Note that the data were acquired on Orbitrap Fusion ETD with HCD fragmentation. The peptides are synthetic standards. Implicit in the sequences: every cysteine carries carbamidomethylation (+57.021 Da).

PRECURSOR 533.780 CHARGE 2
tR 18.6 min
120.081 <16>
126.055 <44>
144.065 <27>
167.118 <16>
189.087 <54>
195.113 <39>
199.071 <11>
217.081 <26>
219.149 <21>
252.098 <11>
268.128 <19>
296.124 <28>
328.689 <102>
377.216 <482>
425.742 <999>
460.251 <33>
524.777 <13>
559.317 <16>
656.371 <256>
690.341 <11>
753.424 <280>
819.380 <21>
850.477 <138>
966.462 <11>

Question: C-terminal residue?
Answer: It is arginine (R).

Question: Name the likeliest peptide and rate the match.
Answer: DTPPPVTSPR (99%)

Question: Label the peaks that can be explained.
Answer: [(460.25, "y4"), (559.32, "y5"), (656.37, "y6"), (328.69, "y6(2+)"), (753.42, "y7"), (377.22, "y7(2+)"), (850.48, "y8"), (425.74, "y8(2+)"), (217.08, "b2"), (199.07, "b2-H2O"), (296.12, "b3-H2O"), (690.34, "b7-H2O"), (189.09, "a2"), (524.78, "p-H2O(2+)"), (167.12, "int PP-CO"), (195.11, "int PP")]

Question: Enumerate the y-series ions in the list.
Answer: y4, y5, y6, y7 and y8.

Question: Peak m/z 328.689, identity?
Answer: The peak at m/z 328.689 is y6(2+): the last 6 residues (PVTSPR), charge 2+.

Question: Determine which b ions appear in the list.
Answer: b2.

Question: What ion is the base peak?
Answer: The m/z 425.742 peak is y8(2+), meaning the last 8 residues (PPPVTSPR), charge 2+.